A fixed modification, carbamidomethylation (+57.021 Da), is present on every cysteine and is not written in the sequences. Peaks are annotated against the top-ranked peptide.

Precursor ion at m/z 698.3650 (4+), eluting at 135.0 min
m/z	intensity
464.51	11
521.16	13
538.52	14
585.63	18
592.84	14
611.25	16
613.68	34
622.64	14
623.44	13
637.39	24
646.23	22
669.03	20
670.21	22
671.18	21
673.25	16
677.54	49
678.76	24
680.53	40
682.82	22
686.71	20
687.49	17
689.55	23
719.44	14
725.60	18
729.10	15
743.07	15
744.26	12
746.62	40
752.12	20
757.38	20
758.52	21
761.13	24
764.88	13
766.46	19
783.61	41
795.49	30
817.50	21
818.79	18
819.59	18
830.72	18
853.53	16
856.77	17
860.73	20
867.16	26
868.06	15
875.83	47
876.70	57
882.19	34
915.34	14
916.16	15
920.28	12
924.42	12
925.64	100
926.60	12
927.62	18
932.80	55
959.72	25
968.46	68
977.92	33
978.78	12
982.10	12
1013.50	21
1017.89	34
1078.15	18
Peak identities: 464.51 b9^2+, 613.68 b12^2+ or b17^3+, 637.39 y5, 757.38 b7, 766.46 y6, 783.61 y13^2+, 875.83 y15^2+, 920.28 b17^2+, 927.62 b9, 932.80 y16^2+, 968.46 y17^2+ or b18-H2O^2+, 977.92 b18^2+, 1017.89 y18^2+
Peptide call: KFGVEPVVAINAFIHDTDAEVEYVK 99%
Mods: none
Error: +1.2 ppm
Explained intensity: 27%
Backbone bonds with an ion: 8 of 24
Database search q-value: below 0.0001
Source protein: Formate--tetrahydrofolate ligase (fhs, A6QHR5)
Residues: 369-393
Species: Staphylococcus aureus
Order not shown by the fragments: K1-V7, V8-A9, N11-A12, F13-T17, V21-K25

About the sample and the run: Organism: Staphylococcus aureus subsp. aureus str. Newman. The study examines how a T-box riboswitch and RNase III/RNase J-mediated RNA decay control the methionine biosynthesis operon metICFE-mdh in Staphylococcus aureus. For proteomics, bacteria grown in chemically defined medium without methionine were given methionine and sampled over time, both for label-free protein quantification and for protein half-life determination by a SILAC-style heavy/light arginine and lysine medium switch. Protein cleavage by trypsin. For these spectra the fragmentation method was CID. MS2 resolution: low (0.5 m/z tolerance).